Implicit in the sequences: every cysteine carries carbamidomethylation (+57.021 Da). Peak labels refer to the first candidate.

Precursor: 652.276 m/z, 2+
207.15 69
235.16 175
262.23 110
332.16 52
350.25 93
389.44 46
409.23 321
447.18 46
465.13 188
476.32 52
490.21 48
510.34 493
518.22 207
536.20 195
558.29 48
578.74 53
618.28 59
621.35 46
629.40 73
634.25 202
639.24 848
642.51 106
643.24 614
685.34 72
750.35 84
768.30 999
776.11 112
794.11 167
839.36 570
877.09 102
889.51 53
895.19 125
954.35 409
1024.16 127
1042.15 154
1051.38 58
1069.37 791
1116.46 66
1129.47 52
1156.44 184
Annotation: 262.23 y_2 +SR | 409.23 y_3 +F | 510.34 y_4 +T | 639.24 y_5 +E | 768.30 y_6 +E | 839.36 y_7 +A | 954.35 y_8 +D | 1069.37 y_9 +D | 1156.44 y_10 +S | 578.74 y_10(2+) | 235.16 b_2 +FS | 350.25 b_3 +D | 465.13 b_4 +D | 536.20 b_5 +A | 794.11 b_7 +EE | 895.19 b_8 +T | 1129.47 b_10 +FS | 621.35 y_5-H2O | 750.35 y_6-H2O | 1051.38 y_9-H2O | 332.16 b_3-H2O | 447.18 b_4-H2O | 518.22 b_5-H2O | 776.11 b_7-H2O | 207.15 a_2 | 643.24 p-H2O(2+)
Proposed sequence: FSDDAEETFSR
Certainty: 99%
Not ruled out: none in contention
Share of listed intensity explained: 85%
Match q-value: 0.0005

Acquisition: The specimen is from Oryza sativa. Recorded for this sample: material: undifferentiated cultured cells; extract: tryptic digest; fraction: SCX fraction 1. The peptides result from digestion with trypsin. These spectra were measured on LTQ Orbitrap. Expect fragment mass errors of up to 0.5 m/z.